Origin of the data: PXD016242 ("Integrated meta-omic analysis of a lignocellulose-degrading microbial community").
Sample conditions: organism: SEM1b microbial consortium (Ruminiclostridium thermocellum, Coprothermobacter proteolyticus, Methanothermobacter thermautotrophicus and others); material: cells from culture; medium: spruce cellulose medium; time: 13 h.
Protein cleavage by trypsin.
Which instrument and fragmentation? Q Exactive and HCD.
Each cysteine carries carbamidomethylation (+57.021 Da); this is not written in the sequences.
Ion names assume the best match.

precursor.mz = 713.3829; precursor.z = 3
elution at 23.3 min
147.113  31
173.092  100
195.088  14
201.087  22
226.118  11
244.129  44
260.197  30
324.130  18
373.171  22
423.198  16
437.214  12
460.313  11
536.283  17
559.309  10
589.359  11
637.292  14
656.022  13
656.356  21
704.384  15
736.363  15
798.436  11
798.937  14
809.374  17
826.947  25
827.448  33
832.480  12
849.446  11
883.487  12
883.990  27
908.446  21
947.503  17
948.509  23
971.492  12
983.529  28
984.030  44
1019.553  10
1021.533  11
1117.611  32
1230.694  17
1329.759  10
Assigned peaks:
  173.092 b2
  244.129 b3
  984.030 y18^2 13C
  827.448 y15^2 13C
  1117.611 y10
  147.113 y1
  260.197 y2
  983.529 y18^2
  826.947 y15^2
  201.087 int. AE
  373.171 b4
  908.446 b9
  656.356 y18^3 13C
  324.130 int. GHE
  947.503 y8
  1230.694 y11
  809.374 b8
  423.198 int. GHEV
  704.384 y6
  798.937 y14^2 13C
  195.088 int. GH
  656.022 y18^3
  437.214 int. ELGH
  883.487 y16^2
  832.480 y7
  1021.533 b10
  798.436 y14^2
  460.313 y4
  589.359 y5
  226.118 b3-18
  559.309 y10^2
  1329.759 y12
Candidate peptides: {"TAAELGHEVIGLDKDETVIK": 0.99}
PTMs: none
Calculated mass: 2137.1267 Da
Matched intensity: 85%
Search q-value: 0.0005
Protein: Trk system potassium uptake protein TrkA (trkA, B5Y9D8)
Observed mass: 2137.127 Da
Stretches of unproven order: T1-A2, H7-E8, G11-L12, T17-V18